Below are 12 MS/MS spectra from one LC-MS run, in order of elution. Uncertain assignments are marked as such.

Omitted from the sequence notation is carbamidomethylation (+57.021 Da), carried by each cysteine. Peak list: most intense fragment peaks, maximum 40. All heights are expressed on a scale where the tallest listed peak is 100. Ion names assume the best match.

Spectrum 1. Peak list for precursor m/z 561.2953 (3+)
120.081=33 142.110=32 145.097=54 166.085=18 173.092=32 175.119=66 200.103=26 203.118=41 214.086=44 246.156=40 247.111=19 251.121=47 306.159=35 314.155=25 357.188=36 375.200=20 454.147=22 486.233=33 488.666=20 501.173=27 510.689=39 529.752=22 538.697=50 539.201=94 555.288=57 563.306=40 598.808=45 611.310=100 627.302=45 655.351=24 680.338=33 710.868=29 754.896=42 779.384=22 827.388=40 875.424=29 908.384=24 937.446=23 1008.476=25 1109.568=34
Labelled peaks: 175.119 -> y(1)+ +R | 1109.568 -> y(10)+ | 555.288 -> y(10)++ | 598.808 -> y(11)++ +S | 655.351 -> y(12)++ +L | 754.896 -> y(14)++ +AQ | 173.092 -> b(2)+ +TA | 710.868 -> y(13)-NH3++ | 145.097 -> a(2)+
Interpretation: TAAQLSPAEKDAVSHR as its M+1 isotope
Assignment confidence: 0.90
Also possible: none
Formula: C70H117N23O25
Theoretical neutral mass: 1679.8591 Da
Protein's organism: Mycobacterium tuberculosis

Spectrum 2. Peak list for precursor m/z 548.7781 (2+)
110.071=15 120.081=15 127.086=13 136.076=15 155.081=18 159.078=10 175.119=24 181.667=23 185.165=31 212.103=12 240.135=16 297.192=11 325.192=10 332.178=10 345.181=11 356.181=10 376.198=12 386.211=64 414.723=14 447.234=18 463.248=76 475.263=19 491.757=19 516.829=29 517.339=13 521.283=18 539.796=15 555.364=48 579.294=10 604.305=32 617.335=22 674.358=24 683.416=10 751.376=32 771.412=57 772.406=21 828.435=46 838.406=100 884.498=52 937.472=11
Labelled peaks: 175.119 -> y(1)+ +R | 475.263 -> y(4)+ +QAT | 604.305 -> y(5)+ +E | 751.376 -> y(6)+ +F | 838.406 -> y(7)+ +S | 937.472 -> y(8)+ +V | 159.078 -> b(2)+ +AS | 345.181 -> b(4)+ +VS | 240.135 -> b(3)-H2O+ | 120.081 -> immonium F
Interpretation: ASVSFEQATR as its M+1 isotope
Assignment confidence: 0.99
Also possible: none
Formula: C46H74N14O17
Theoretical neutral mass: 1094.5356 Da
Protein's organism: Mycobacterium tuberculosis

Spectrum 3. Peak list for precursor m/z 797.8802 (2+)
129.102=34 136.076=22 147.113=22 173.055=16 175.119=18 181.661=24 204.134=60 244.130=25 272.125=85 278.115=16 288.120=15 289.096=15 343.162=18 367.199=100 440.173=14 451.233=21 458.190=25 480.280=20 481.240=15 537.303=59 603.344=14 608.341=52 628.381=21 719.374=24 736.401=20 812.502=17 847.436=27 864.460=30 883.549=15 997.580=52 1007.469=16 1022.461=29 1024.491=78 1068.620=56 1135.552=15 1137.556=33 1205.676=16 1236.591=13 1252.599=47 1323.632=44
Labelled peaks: 147.113 -> y(1)+ +K | 204.134 -> y(2)+ +G | 367.199 -> y(3)+ +Y | 480.280 -> y(4)+ +I | 537.303 -> y(5)+ +G | 608.341 -> y(6)+ +A | 736.401 -> y(7)+ +Q | 864.460 -> y(8)+ +Q | 1024.491 -> y(9)+ +C | 1252.599 -> y(11)+ +DL | 1323.632 -> y(12)+ +A | 173.055 -> b(2)+ +N[Deamidated]G | 272.125 -> b(3)+ +V | 343.162 -> b(4)+ +A | 458.190 -> b(5)+ +D | 129.102 -> y(1)-H2O+ | 719.374 -> y(7)-NH3+ | 847.436 -> y(8)-NH3+ | 1007.469 -> y(9)-NH3+ | 440.173 -> b(5)-H2O+ | 244.130 -> a(3)+ | 289.096 -> internal CQ | 136.076 -> immonium Y
Interpretation: N[Deamidated]GVADLCQQAGIYGK
Assignment confidence: 0.98
Also possible: none
Formula: C67H107N19O24S
Theoretical neutral mass: 1593.7457 Da
Protein's organism: Mycobacterium tuberculosis

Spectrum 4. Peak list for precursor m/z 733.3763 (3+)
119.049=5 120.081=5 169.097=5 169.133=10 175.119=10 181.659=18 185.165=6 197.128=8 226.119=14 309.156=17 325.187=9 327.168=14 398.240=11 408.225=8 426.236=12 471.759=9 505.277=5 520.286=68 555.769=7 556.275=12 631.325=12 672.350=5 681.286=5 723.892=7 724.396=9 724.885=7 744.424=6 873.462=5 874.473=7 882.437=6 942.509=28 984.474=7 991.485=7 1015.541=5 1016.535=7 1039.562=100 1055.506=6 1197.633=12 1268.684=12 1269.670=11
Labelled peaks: 175.119 -> y(1)+ +R | 744.424 -> y(6)+ | 873.462 -> y(7)+ +E | 1015.541 -> y(9)+ +AA | 882.437 -> b(9)+ | 555.769 -> b(12)++ +GNG | 185.165 -> a(2)+ | 556.275 -> b(12)++ isotope | 874.473 -> y(7)+ isotope
Interpretation: IVHAM[Oxidation]ATAAGNGAAAEEVDLLR as its M+2 isotope
Assignment confidence: 0.90
Also possible: none
Formula: C92H154N28O32S
Theoretical neutral mass: 2195.1005 Da
Protein's organism: Mycobacterium tuberculosis

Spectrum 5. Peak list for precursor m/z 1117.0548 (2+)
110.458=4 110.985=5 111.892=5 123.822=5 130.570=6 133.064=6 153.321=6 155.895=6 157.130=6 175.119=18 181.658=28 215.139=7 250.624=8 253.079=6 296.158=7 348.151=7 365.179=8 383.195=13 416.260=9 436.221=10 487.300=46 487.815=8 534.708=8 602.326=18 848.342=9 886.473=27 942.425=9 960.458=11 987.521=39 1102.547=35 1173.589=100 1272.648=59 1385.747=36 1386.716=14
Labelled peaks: 175.119 -> y(1)+ +R | 416.260 -> y(4)+ +AAV | 487.300 -> y(5)+ +A | 602.326 -> y(6)+ +D | 886.473 -> y(10)+ | 987.521 -> y(11)+ +T | 1102.547 -> y(12)+ +D | 1173.589 -> y(13)+ +A | 1272.648 -> y(14)+ +V | 1385.747 -> y(15)+ +L | 960.458 -> b(9)+ | 296.158 -> b(3)-H2O+ | 383.195 -> b(4)-H2O+ | 942.425 -> b(9)-H2O+ | 215.139 -> a(2)+
Interpretation: ELASACSQLVADTGGAVDAAAVR as its M+1 isotope
Assignment confidence: 0.90
Also possible: none
Formula: C91H154N28O35S
Theoretical neutral mass: 2231.0852 Da
Protein's organism: Mycobacterium tuberculosis

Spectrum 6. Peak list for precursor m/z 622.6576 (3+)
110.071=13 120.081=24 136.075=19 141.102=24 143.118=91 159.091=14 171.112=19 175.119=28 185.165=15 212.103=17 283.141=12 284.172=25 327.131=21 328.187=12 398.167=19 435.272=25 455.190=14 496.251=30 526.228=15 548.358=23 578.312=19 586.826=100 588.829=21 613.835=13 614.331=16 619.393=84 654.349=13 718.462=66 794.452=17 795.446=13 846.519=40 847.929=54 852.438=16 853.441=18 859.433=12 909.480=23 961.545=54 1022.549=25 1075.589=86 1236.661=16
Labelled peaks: 284.172 -> y(2)+ +HK | 496.251 -> y(4)+ +PD | 794.452 -> y(7)+ +GKL | 909.480 -> y(8)+ +D | 1236.661 -> y(11)+ +DVL | 654.349 -> y(12)++ +A | 847.929 -> y(16)++ | 171.112 -> b(2)+ +AV | 143.118 -> a(2)+ | 328.187 -> internal DVL | 110.071 -> immonium H | 159.091 -> immonium W
Interpretation: AVGGSWADVLDGKLPDHK as its M+1 isotope
Assignment confidence: 0.90
Also possible: none
Formula: C83H129N23O26
Theoretical neutral mass: 1863.9479 Da
Protein's organism: Mycobacterium tuberculosis

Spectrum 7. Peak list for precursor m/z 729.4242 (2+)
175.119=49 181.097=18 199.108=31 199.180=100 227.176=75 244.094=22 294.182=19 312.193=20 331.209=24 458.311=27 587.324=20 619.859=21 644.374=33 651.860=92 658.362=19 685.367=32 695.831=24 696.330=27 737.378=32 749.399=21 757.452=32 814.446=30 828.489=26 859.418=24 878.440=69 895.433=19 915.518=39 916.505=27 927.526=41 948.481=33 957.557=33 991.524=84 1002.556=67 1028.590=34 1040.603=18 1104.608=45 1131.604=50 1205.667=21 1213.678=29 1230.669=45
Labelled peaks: 175.119 -> y(1)+ +R | 458.311 -> y(4)+ +VAL | 644.374 -> y(6)+ +AD | 757.452 -> y(7)+ +I | 828.489 -> y(8)+ +A | 915.518 -> y(9)+ +S | 1002.556 -> y(10)+ +S | 1131.604 -> y(11)+ +E | 1230.669 -> y(12)+ +V | 227.176 -> b(2)+ +IL | 199.180 -> a(2)+
Interpretation: ILVESSAIADVALR as its M+1 isotope
Assignment confidence: 0.99
Also possible: none
Formula: C64H113N17O21
Theoretical neutral mass: 1455.8297 Da
Protein's organism: Mycobacterium tuberculosis

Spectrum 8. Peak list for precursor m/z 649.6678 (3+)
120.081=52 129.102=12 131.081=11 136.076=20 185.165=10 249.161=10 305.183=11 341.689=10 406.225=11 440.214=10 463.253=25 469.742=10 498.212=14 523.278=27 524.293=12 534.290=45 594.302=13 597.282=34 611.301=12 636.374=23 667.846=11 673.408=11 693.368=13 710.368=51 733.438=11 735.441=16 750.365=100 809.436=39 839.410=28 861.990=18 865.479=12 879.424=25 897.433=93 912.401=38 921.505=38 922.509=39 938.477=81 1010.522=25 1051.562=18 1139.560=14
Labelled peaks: 636.374 -> y(5)+ | 735.441 -> y(6)+ +V | 921.505 -> y(8)+ +GE | 912.401 -> b(10)+ | 129.102 -> y(1)-H2O+ | 131.081 -> a(2)+ | 120.081 -> immonium F | 922.509 -> y(8)+ isotope
Interpretation: SAANTHMAGAIGEVLTQFK as its M+1 isotope
Assignment confidence: 0.90
Also possible: none
Formula: C84H136N24O27S
Theoretical neutral mass: 1944.9727 Da
Protein's organism: Mycobacterium tuberculosis

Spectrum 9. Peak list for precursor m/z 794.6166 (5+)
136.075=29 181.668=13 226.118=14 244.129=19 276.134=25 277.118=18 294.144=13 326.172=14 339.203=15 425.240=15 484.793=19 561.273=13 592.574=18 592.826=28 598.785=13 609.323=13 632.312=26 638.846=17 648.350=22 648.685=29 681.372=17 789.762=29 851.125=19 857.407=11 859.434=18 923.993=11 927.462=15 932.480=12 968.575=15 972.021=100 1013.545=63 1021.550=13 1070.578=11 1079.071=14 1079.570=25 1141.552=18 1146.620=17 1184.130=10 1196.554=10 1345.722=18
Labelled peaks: 972.021 -> y(18)++ | 648.350 -> y(18)+++ | 1021.550 -> y(19)++ +V | 681.372 -> y(19)+++ | 1079.071 -> y(20)++ +D | 1184.130 -> y(22)++ +PL | 789.762 -> y(22)+++ | 851.125 -> y(24)+++ +PS | 927.462 -> b(9)+ | 1141.552 -> b(11)+ +VD | 326.172 -> internal PLD | 339.203 -> internal PAIG | 425.240 -> internal PLDV | 609.323 -> internal PSPLDV | 136.075 -> immonium Y | 648.685 -> y(18)+++ isotope | 1079.570 -> y(20)++ isotope
Interpretation: GVQPM[Oxidation]LDAVVDYLPSPLDVPPAIGHAPAKEDEEVVRK as its M+1 isotope
Assignment confidence: 0.60
Also possible: none

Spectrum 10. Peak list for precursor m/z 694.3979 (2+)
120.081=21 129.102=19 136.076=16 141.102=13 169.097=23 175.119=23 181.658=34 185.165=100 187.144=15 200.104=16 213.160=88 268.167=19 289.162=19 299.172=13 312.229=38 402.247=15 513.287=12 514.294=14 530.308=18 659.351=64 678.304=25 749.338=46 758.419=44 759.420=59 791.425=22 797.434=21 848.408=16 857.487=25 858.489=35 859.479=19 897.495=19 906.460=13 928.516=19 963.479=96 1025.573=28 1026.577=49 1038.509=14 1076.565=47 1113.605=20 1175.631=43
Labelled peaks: 791.425 -> y(6)+ | 906.460 -> y(7)+ +D | 963.479 -> y(8)+ +G | 1076.565 -> y(9)+ +L | 1175.631 -> y(10)+ +V | 213.160 -> b(2)+ +IV | 312.229 -> b(3)+ +V | 129.102 -> y(1)-H2O+ | 185.165 -> a(2)+
Interpretation: IVVLGDAW[Dioxidation]ELLK
Assignment confidence: 0.35
Also possible: none

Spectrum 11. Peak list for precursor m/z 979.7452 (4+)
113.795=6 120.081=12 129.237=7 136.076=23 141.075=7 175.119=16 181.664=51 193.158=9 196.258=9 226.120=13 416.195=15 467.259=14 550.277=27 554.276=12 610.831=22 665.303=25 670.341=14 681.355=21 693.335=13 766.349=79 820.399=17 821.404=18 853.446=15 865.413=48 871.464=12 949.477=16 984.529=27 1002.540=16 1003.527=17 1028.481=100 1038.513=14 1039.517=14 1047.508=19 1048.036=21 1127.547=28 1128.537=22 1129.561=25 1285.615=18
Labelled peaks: 175.119 -> y(1)+ +R | 550.277 -> y(4)+ +FNN | 665.303 -> y(5)+ +D | 766.349 -> y(6)+ +T | 865.413 -> y(7)+ +V | 1028.481 -> y(8)+ +Y | 1127.547 -> y(9)+ +V | 1285.615 -> y(11)+ +GT | 1047.508 -> y(20)++ | 1002.540 -> b(11)+ | 1038.513 -> y(20)-H2O++ | 871.464 -> b(10)-H2O+ | 984.529 -> b(11)-H2O+ | 226.120 -> internal QP | 416.195 -> internal PFNG | 467.259 -> internal PQGLA | 120.081 -> immonium F | 136.076 -> immonium Y
Interpretation: LATGSTGTTVLPFNGLYQPQGLAVDGAGTVYVTDFNNR as its M+1 isotope
Assignment confidence: 0.75
Also possible: LATGSTGTTVLPFN[Deamidated]GLYQPQGLAVDGAGTVYVTDFNNR (prob. 0.15)
Protein's organism: Mycobacterium tuberculosis

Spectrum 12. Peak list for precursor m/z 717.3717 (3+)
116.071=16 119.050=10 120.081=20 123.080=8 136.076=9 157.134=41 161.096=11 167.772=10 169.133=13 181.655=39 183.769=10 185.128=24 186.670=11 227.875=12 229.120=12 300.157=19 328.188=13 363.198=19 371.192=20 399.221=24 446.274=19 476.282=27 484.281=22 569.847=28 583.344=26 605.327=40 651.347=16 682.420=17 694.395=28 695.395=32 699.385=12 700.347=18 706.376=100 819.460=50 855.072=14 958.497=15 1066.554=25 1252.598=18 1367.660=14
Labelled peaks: 363.198 -> y(3)+ +STR | 476.282 -> y(4)+ +L | 605.327 -> y(5)+ +E | 706.376 -> y(6)+ +T | 819.460 -> y(7)+ +L | 1066.554 -> y(9)+ +GW[Trp->Kynurenin] | 1252.598 -> y(11)+ +GE | 1367.660 -> y(12)+ +D | 185.128 -> b(2)+ +AL | 371.192 -> b(4)+ +AD | 484.281 -> b(5)+ +L | 583.344 -> b(6)+ +V | 682.420 -> b(7)+ +V | 157.134 -> a(2)+ | 229.120 -> internal DL | 300.157 -> internal LAD | 328.188 -> internal DLV | 399.221 -> internal ADLV
Interpretation: ALADLVVTDGEGW[Trp->Kynurenin]LTELSTR
Assignment confidence: 0.85
Also possible: none
Formula: C93H152N24O34
Theoretical neutral mass: 2149.0903 Da
Protein's organism: Mycobacterium tuberculosis

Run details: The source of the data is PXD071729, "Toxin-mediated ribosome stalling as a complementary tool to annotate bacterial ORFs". The sample derives from Mycobacterium tuberculosis H37Rv. Protease used: trypsin. MS used: Orbitrap Eclipse.